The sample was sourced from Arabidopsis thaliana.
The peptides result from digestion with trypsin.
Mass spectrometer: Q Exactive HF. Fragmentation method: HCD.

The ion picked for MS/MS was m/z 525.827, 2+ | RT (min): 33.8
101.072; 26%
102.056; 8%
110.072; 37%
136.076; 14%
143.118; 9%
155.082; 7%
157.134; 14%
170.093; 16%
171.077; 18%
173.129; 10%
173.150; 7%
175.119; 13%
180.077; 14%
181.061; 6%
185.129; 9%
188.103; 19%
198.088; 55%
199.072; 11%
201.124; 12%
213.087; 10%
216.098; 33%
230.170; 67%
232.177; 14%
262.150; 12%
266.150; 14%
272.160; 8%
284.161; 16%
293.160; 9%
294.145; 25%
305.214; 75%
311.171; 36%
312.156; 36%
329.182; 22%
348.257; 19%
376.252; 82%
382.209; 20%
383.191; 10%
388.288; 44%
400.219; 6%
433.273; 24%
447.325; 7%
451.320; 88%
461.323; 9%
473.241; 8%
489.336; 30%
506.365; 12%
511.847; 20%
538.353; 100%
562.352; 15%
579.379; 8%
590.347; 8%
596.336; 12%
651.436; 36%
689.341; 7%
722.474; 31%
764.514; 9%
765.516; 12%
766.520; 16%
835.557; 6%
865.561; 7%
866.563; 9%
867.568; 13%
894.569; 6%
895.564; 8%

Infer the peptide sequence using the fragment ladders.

Precursor m/z 525.827, charge 2+, neutral mass 1049.639 Da.

The y-ion series, read from the C-terminus, with a start of 19.018 (water plus a proton):
y1 451.320: +432.302 = K(+304.21)
y2 538.353: +87.033 = S
y3 651.436: +113.083 = L/I
y4 722.474: +71.038 = A
y5 835.557: +113.083 = L/I
From the final y ion to the whole peptide (MH+): 215.09 = a mass that would fit N + T, or Q + S

b series, read from the N-terminus, starting from a proton (1.007):
b2 216.098: +215.091 = a mass that would fit N + T, or Q + S
b3 329.182: +113.084 = L/I
b4 400.219: +71.037 = A
Delta (MH+ - H2O - last b): 632.42 = an unresolved gap

Combined: <gap 215.091>LALSK(+304.21). These steps give only the mass of each gap. L stands for leucine or isoleucine, which have the same mass.

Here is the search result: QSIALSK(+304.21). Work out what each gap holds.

215.091 = QS (calculated 215.091)
Whole peptide: calculated 1049.641 Da, measured 1049.639.

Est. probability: 0.99
Fragment annotation: 451.320 y(1) | 538.353 y(2) | 651.436 y(3) | 722.474 y(4) | 835.557 y(5) | 216.098 b(2) | 329.182 b(3) | 400.219 b(4) | 198.088 b(2)-H2O | 199.072 b(2)-NH3 | 311.171 b(3)-H2O | 312.156 b(3)-NH3 | 382.209 b(4)-H2O | 383.191 b(4)-NH3 | 101.072 a(1) | 188.103 a(2) | 272.160 int. SIA | 305.214 tag ion